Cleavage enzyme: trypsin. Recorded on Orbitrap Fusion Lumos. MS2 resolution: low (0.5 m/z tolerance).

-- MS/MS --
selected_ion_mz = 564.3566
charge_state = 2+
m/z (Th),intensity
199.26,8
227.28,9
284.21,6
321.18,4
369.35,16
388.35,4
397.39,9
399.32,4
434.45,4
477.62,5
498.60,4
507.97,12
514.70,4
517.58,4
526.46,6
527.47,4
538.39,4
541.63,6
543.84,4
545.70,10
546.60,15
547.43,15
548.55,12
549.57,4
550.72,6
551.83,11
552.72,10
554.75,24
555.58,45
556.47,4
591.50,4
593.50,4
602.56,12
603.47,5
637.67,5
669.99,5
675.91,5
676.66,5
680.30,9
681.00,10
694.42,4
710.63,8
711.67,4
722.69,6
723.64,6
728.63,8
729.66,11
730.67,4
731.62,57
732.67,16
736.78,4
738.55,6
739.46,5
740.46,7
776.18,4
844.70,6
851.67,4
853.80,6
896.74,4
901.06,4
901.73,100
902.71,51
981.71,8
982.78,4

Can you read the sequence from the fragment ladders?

The precursor m/z of 564.3566 at charge 2+ translates to a neutral mass of 1126.699 Da.

The y-ion series, read from the C-terminus, with a start of 19.018 (water plus a proton):
y ion 388.35: +369.33 = a gap (residues unknown)
y ion 602.56: +214.21 = a gap, perhaps D + V, or L/I + T
y ion 731.62: +129.06 = E
y ion 844.70: +113.08 = L/I
y ion 901.73: +57.03 = G
From the final y ion to the whole peptide (MH+): 225.98 = a gap, perhaps E + P, or L/I + L/I

For the b series, read from the N-terminus and start from a proton (1.007):
b2 227.28: +226.27 = a gap, perhaps E + P, or L/I + L/I
b3 284.21: +56.93 = G
b4 397.39: +113.18 = L/I
b5 526.46: +129.07 = E
b7 740.46: +214.00 = a gap, perhaps D + V, or L/I + T
b8 853.80: +113.34 = L/I
b9 981.71: +127.91 = K/Q
Last b -> MH+ - H2O (whole peptide): 127.99 = K/Q

Reading, N- to C-terminus: {226.27}GLE{214.00}L(K/Q)(K/Q) (unresolved stretches are given as masses). L = Leu or Ile.

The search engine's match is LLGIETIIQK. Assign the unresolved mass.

226.27: LL, 226.168 by calculation
214.00: TI, 214.132 by calculation
Peptide mass: 1126.696 Da (calculated).

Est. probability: 0.99
Explained peaks: y3 388.35, y5 602.56, y6 731.62, y7 844.70, y8 901.73, y9^2 507.97, b2 227.28, b3 284.21, b4 397.39, b5 526.46, b7 740.46, b8 853.80, b9 981.71, b7-H2O 722.69, a2 199.26, a4 369.35, precursor-H2O^2 555.58, y5 13C 603.47, y6 13C 732.67, y8 13C 902.71, b9 13C 982.78